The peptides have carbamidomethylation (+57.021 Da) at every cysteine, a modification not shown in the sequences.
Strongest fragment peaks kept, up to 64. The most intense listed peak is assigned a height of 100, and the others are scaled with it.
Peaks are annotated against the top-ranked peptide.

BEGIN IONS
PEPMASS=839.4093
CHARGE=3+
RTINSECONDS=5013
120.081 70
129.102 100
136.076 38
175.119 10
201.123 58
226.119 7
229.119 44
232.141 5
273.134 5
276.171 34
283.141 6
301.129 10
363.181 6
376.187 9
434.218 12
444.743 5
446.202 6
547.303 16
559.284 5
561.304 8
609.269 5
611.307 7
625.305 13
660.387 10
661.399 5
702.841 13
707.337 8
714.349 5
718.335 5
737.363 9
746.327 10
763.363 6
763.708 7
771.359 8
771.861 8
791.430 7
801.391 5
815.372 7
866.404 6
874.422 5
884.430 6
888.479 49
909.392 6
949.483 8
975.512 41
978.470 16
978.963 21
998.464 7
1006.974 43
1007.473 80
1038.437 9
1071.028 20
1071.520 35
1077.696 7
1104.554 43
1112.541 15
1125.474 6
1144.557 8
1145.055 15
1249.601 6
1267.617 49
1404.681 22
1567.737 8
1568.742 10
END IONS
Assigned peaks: 175.119 = y1 +R; 232.141 = y2 +G; 363.181 = y3 +M; 434.218 = y4 +A; 547.303 = y5 +L; 660.387 = y6 +I; 791.430 = y7 +M; 888.479 = y8 +P; 444.743 = y8²⁺; 975.512 = y9 +S; 1104.554 = y10 +E; 1267.617 = y11 +Y; 1404.681 = y12 +H; 702.841 = y12²⁺; 1567.737 = y13 +Y; 978.470 = y16²⁺ +PQY; 1006.974 = y17²⁺ +G; 1071.028 = y18²⁺ +K; 714.349 = y18³⁺; 1144.557 = y19²⁺ +F; 229.119 = b2 +DL; 376.187 = b3 +F; 561.304 = b5 +KG; 949.483 = b8 +PQY; 1112.541 = b9 +Y; 1249.601 = b10 +H; 625.305 = b10²⁺; 771.359 = b12²⁺ +YE; 998.464 = y17-NH3²⁺; 201.123 = a2; 226.119 = int(PQ); 273.134 = int(YH-CO); 276.171 = int(FK); 283.141 = int(GPQ); 301.129 = int(YH); 446.202 = int(GPQY); 120.081 = F immonium; 136.076 = Y immonium; 771.861 = b12²⁺ isotope; 978.963 = y16²⁺ isotope; 1007.473 = y17²⁺ isotope; 1071.520 = y18²⁺ isotope; 1145.055 = y19²⁺ isotope; 1568.742 = y13 isotope
Plausible peptides:
* DLFKGPQYYHYESPMILAMGR | 0.99
PTMs: none
Elemental formula: C116H170N28O31S2
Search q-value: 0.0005
Specificity: one end was not made by the enzyme
Residues whose order the peaks leave open: D1-L2, P6-Y8

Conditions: The sample under study is from Dicentrarchus labrax. The study characterises the serum proteome of European sea bass by shotgun proteomics and compares serum from fish vaccinated against red-spotted grouper nervous necrosis nodavirus (RGNNV) with serum from unvaccinated fish. Conditions of this sample: material: blood serum. Protease: trypsin. Tandem mass spectra were obtained on Orbitrap Exploris 480.